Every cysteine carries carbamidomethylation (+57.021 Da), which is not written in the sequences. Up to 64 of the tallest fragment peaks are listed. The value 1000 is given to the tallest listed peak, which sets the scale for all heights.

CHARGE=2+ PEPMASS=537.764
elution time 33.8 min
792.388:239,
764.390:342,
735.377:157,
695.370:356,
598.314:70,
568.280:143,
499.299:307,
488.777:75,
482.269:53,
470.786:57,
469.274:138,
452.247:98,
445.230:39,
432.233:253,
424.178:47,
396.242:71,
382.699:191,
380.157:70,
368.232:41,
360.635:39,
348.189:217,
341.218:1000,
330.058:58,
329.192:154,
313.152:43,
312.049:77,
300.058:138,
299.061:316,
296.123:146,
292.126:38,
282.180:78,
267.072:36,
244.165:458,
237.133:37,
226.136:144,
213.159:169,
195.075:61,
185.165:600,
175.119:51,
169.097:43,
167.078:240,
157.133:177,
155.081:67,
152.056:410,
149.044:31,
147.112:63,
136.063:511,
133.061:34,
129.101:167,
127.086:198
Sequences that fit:
1) LVS[Phospho]PEQPPK (confidence 0.99)
Mods: phosphorylation on S3 | Backbone bonds with an ion: 7 of 8 | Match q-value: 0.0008 | From protein: Band 4.1-like protein 2 (EPB41L2, O43491) | Residues: 497-505 | Neutral mass: 1073.513 Da | Stretches of unproven order: L1-V2
Labelled peaks: 341.218: y(3) | 185.165: a(2) | 244.165: y(2) | 695.370: y(6) | 764.390: y(7)-H3PO4 | 432.233: y(8)-H3PO4++ | 348.189: y(6)++ | 382.699: y(7)-H3PO4++ | 213.159: b(2) | 129.101: y(1)-H2O | 469.274: y(4) | 452.247: y(4)-NH3 | 282.180: b(3)-H3PO4 | 488.777: prec-H3PO4++ | 598.314: y(5) | 380.157: b(3) | 147.112: y(1) | 267.072: int. VS[Phospho]

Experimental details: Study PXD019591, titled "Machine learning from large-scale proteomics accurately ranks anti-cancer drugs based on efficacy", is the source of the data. The sample is from Homo sapiens. Urea lysis, trypsin digestion, Oasis HLB desalting, TiO2 phosphopeptide enrichment; LC-MS/MS on Dionex UltiMate 3000 with Q Exactive Plus, 60 min gradient, data-dependent HCD acquisition. The sample: material: cancer cell line. The enzyme used for digestion was trypsin. Spectra were acquired on Q Exactive Plus.